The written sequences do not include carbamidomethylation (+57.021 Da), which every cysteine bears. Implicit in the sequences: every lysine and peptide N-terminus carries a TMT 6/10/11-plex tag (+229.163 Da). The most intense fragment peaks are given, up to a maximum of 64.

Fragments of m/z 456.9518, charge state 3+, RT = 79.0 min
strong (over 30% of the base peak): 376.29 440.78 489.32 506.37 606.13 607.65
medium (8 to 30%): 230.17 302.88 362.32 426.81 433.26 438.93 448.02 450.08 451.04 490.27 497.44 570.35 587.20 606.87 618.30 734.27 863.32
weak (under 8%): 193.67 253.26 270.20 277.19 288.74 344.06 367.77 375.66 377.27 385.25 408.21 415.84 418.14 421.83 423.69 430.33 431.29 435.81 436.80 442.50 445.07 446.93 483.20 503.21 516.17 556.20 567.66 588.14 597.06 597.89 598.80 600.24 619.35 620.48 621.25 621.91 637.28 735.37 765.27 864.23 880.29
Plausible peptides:
* RFAFELK: secure, 99%
Modifications: only the fixed ones | Formula: C60[13C]8H107N13[15N]2O14 | Calculated mass: 1367.8331 Da | Error: +0.3 ppm | Matched intensity: 35% | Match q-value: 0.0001 | Organism: Mus musculus | Precursor neutral mass: 1367.834 Da | Stretches of unproven order: R1-A3
Fragment matches: 376.29 -> y1, 489.32 -> y2, 618.30 -> y3, 302.88 -> b3(2+), 440.78 -> b5(2+), 497.44 -> b6(2+), 587.20 -> b3-NH3, 451.04 -> parent-H2O(3+), 377.27 -> y1 iso1, 490.27 -> y2 iso1, 588.14 -> b3-NH3 iso1, 619.35 -> y3 iso1

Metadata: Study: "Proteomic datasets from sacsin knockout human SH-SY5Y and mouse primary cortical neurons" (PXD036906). The biological source of the sample is Mus musculus. The protein sample was treated with trypsin for digestion. Ions fragmented via CID. Fragment tolerance: 0.5 m/z.